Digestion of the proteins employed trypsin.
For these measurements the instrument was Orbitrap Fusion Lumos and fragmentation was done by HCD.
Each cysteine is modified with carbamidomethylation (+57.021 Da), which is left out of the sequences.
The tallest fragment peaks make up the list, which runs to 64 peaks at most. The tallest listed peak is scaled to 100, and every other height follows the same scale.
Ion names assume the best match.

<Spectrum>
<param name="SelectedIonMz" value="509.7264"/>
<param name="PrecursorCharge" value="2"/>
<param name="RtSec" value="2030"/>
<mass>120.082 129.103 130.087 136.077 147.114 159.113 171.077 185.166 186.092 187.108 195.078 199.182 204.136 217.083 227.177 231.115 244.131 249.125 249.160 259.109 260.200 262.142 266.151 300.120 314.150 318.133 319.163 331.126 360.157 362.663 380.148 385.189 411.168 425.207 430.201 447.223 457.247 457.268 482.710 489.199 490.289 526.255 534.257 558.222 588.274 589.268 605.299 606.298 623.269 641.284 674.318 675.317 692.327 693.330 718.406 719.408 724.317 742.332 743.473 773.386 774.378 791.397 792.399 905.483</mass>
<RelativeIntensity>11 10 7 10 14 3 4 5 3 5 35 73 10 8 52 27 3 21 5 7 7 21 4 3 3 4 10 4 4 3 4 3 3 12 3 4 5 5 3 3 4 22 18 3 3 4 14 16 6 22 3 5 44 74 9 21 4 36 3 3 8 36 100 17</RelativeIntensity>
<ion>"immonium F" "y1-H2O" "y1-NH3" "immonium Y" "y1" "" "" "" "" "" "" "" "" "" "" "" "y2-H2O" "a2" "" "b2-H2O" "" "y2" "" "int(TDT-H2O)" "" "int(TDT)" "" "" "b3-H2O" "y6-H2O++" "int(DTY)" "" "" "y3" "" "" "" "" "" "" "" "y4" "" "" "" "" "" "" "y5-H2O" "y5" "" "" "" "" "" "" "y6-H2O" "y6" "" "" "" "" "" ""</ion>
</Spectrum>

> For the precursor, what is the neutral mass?
Mass (neutral) 1017.438 Da, computed as (m/z − 1.00728) × 2.

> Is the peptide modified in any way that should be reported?
No, none.

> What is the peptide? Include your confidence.
EFTDTYDK (confidence 99%)

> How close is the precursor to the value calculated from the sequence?
Against the calculated m/z of 509.7218, the error is +9.0 ppm.

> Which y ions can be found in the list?
y1, y2, y3, y4, y5 and y6.

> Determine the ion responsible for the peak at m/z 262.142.
m/z 262.142: y2, the last 2 residues (DK), charge 1+.